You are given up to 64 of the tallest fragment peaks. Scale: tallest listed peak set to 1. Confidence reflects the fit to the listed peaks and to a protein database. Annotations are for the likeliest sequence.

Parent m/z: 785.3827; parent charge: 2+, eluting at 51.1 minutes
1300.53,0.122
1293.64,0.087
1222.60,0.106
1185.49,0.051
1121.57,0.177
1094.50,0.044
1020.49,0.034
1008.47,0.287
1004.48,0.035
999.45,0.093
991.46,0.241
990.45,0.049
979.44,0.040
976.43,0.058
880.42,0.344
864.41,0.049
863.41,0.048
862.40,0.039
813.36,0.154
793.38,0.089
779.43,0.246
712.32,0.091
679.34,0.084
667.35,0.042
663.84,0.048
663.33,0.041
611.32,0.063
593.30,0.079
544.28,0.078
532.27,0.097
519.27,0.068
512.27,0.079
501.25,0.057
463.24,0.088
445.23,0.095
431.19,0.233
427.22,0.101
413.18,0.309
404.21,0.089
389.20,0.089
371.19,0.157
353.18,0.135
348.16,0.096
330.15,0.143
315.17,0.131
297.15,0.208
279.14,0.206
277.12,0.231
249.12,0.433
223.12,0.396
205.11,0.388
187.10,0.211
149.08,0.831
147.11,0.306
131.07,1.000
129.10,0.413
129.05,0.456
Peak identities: 129.10 (y1-18), 147.11 (y1), 249.12 (a2), 277.12 (b2), 330.15 (b3-18), 348.16 (b3), 404.21 (y3), 431.19 (b4-18), 532.27 (y4), 544.28 (b5-18), 679.34 (y5), 793.38 (y6), 862.40 (y7-18), 880.42 (y7), 990.45 (y8-18), 991.46 (y8-17), 1008.47 (y8), 1020.49 (b9-18), 1121.57 (y9), 1222.60 (y10), 1293.64 (y11)
Proposed sequence: EFATLQSNFQQEK (near certain, 99%)
Chemical formula: C69H104N18O24
Monoisotopic mass: 1568.7471 Da
Error: +2.4 ppm
Share of listed intensity explained: 37%
Bonds covered: 10 of 12
Protein match: Filament assembling protein, putative (PF3D7_0803200, Q8IAN2)
Residues: 609-621
Observed mass: 1568.751 Da

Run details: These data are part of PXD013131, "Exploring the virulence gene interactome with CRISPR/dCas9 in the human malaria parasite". Organism: Plasmodium falciparum 3D7. Experimental condition: strain: 3D7. Digestion was done with trypsin. MS2 spectra: HCD, acquired on Q Exactive HF-X.